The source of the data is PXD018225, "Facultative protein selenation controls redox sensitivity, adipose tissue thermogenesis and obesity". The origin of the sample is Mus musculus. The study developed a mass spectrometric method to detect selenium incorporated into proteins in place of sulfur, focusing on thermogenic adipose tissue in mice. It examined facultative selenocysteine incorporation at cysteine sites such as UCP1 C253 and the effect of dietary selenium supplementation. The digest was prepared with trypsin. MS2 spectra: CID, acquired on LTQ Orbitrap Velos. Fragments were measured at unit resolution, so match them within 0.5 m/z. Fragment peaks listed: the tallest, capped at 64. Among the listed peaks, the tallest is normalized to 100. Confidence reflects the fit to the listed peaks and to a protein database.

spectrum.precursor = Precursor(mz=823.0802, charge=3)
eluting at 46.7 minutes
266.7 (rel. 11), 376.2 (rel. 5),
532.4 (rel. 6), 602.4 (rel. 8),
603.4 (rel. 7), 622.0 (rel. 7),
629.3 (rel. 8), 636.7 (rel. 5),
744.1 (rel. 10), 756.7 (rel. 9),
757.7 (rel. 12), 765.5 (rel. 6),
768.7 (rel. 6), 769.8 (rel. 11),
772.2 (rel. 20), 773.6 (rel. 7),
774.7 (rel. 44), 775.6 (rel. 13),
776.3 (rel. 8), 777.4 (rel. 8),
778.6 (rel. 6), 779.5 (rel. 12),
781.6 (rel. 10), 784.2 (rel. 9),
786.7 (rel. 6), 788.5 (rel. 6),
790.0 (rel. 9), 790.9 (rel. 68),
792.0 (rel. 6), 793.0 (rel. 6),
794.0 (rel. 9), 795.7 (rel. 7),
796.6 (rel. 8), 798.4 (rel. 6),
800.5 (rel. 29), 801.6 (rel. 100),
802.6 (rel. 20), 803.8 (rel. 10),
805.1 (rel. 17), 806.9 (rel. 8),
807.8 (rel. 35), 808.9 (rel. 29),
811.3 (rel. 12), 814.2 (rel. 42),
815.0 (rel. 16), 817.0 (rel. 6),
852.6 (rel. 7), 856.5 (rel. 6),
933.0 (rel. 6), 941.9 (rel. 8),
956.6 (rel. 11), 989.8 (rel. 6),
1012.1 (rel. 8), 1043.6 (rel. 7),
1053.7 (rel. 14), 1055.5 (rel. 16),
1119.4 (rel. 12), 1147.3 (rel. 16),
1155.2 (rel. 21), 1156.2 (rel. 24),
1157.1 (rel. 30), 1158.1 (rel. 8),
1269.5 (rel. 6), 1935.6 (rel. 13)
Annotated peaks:
- 532.4: y2 +K(+229.16)R
- 266.7: y2++
- 756.7: y10++
- 1012.1: y15++
- 1055.5: y16++ +S
- 629.3: b4
- 757.7: b5 +Q
- 956.6: b7 +QA
- 636.7: b9++ +C(+125.05)S
- 1147.3: b16++
- 772.2: b12-H2O++
Match: (+229.16)-QSLAQQAC(+125.05)SSMAEMDK(+229.16)R - probable, 90%
Modified residues: a TMT 6/10/11-plex tag on the N-terminus, N-ethylmaleimide on C8 and a TMT 6/10/11-plex tag on K16
Formula: C95[13C]8H173N27[15N]2O34S3
Calculated monoisotopic mass: 2466.2071 Da
Mass error: +4.7 ppm
Matched intensity: 13%
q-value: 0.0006
From protein: E3 ubiquitin-protein ligase LRSAM1 (Lrsam1, Q80ZI6)
Position in protein: 411-427
Protein's organism: Mus musculus
Residues whose order the peaks leave open: L3-A4, Q6-A7, C8-S9, S10-D15